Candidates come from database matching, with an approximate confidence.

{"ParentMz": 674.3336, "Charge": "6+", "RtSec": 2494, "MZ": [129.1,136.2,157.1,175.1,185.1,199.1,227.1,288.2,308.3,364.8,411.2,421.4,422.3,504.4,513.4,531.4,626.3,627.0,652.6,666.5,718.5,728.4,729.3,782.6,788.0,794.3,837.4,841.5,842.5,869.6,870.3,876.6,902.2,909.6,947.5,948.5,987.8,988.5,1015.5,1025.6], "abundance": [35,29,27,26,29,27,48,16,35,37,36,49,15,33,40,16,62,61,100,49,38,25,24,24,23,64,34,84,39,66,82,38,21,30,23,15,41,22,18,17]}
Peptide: RSFSHLLPSPEPSPEGSYVGQHSQGLGGHYADSYLKR, very likely
Molecular formula: C179H266N52O56; Precursor mass error: +0.3 ppm; Explained intensity: 50%; Precursor neutral mass: 4039.958 Da; Stretches of unproven order: R1-H5, P8-S9, P10-E11, P12-S13, G16-V19, G20-H29, Y30-D32, S33-K36
Ion assignments: y1 = 175.1, y5 = 666.5, y8 = 1015.5, y18 2+ = 987.8, y22 3+ = 794.3, y23 3+ = 837.4, b5 2+ = 308.3, b6 = 728.4, b6 2+ = 364.8, b7 = 841.5, b7 2+ = 421.4, b9 = 1025.6, b9 2+ = 513.4, b11 2+ = 626.3, b13 2+ = 718.5, y1-H2O = 157.1, a1 = 129.1, imm. Y = 136.2, b7 iso1 = 842.5

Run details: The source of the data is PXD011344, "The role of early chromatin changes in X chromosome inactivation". Source organism: Mus musculus. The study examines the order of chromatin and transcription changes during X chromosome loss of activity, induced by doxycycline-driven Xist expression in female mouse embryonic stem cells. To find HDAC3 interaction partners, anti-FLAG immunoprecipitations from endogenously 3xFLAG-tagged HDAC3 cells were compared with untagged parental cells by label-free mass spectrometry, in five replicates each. Sample details: strain: TX1072 female embryonic stem cell line or derived clone; material: embryonic stem cell nuclear extract; extract: anti-FLAG immunoprecipitation, on-bead digest. Proteins were cut into peptides with trypsin. Spectra from Orbitrap Fusion, fragmentation method HCD. The fragment scans are low resolution (about ±0.5 m/z).